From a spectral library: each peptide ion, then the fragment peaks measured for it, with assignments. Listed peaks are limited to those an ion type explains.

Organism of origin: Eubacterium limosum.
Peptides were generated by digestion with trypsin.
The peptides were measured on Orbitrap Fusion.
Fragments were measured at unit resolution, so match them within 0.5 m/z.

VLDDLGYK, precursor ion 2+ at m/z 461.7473
185.2  24.4 = a2
213.2  23.2 = b2
328.3  2.9 = b3
367.3  4.2 = y3
452.7  4.2 = precursor-H2O++
556.4  2.4 = b5
710.4  100.0 = y6
711.4  33.5 = y6 M+1
823.5  13.1 = y7
824.7  5.7 = y7 M+1
Estimated confidence: 0.99

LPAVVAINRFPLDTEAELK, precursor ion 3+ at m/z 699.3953
260.2  3.6 = y2
282.2  4.0 = b3
353.3  7.4 = a4
381.3  8.4 = b4
452.3  4.6 = a5
460.3  2.2 = y4
467.9  9.2 = b9++
480.4  6.2 = b5
508.5  6.5 = y9++
541.5  12.0 = b10++
551.4  7.0 = b6
552.4  2.1 = b6 M+1
660.1  4.3 = y11++
662.1  73.9 = y18+++
673.4  4.5 = y6-NH3
690.4  8.2 = y6
691.4  2.3 = y6 M+1
717.2  16.5 = y12++
773.7  31.5 = y13++
805.6  3.6 = y7
809.3  67.2 = y14++
854.7  2.4 = b16++
858.8  100.0 = y15++
908.3  30.4 = y16++
943.8  64.5 = y17++
992.3  14.3 = y18++
1015.6  15.7 = y9
1016.6  9.0 = y9 M+1
1081.7  4.0 = b10
1082.7  2.5 = b10 M+1
1162.7  2.2 = y10
Estimated confidence: 0.99

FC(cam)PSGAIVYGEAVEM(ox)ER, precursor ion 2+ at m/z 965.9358
580.3  12.1 = y4
656.5  9.7 = y11++
679.4  5.9 = y5
750.4  8.3 = y6
812.6  100.0 = y15++
832.4  12.0 = b8
833.5  5.3 = b8 M+1
936.5  26.9 = y8
937.5  5.9 = y8 M+1
995.5  11.3 = b9
1099.6  35.2 = y9
1100.5  12.1 = y9 M+1
1198.6  30.1 = y10
1199.7  11.1 = y10 M+1
1311.7  12.0 = y11
1312.7  8.4 = y11 M+1
1351.8  8.3 = b13
1623.8  21.3 = y15
1624.9  9.4 = y15 M+1
Estimated confidence: 0.99

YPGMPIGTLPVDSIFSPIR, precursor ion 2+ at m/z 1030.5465
421.3  5.6 = a4
449.2  13.7 = b4
799.4  5.1 = b8-H2O
806.5  26.7 = y15++
819.6  39.3 = y7
820.5  7.4 = y7 M+1
912.6  20.0 = b9-H2O
913.6  7.8 = b9-H2O M+1
930.5  14.7 = b9
934.6  4.3 = y8
949.1  4.5 = y18++
1021.8  13.8 = precursor-H2O++
1126.6  4.4 = b11
1130.6  100.0 = y10
1131.7  32.6 = y10 M+1
1241.6  12.8 = b12
1242.7  6.4 = b12 M+1
1243.8  26.7 = y11
1244.8  4.5 = y11 M+1
1344.9  9.2 = y12
1345.9  4.8 = y12 M+1
1384.7  4.3 = y13-NH3
1401.8  39.0 = y13
1402.9  16.7 = y13 M+1
1514.9  6.8 = y14
1516.0  5.3 = y14 M+1
1594.9  7.6 = y15-NH3
1612.0  73.6 = y15
1613.1  44.6 = y15 M+1
Estimated confidence: 0.99

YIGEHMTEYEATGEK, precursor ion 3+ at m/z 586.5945
249.2  20.7 = a2
277.2  9.3 = b2
399.4  4.6 = y7++
434.3  3.0 = y4
472.4  4.5 = b8-H2O++
481.4  3.0 = b8++
505.4  8.3 = y5
506.4  2.4 = y5 M+1
562.9  3.0 = b9++
627.5  4.5 = b10++
634.4  5.8 = y6
635.4  1.6 = y6 M+1
648.6  3.9 = y11++
663.1  2.7 = b11++
732.6  15.0 = y13-H2O++
741.4  78.7 = y13++
742.0  100.0 = b13++
797.6  9.9 = b14-H2O++ or y14++
961.5  2.9 = b8
962.5  1.3 = b8 M+1
Estimated confidence: 0.99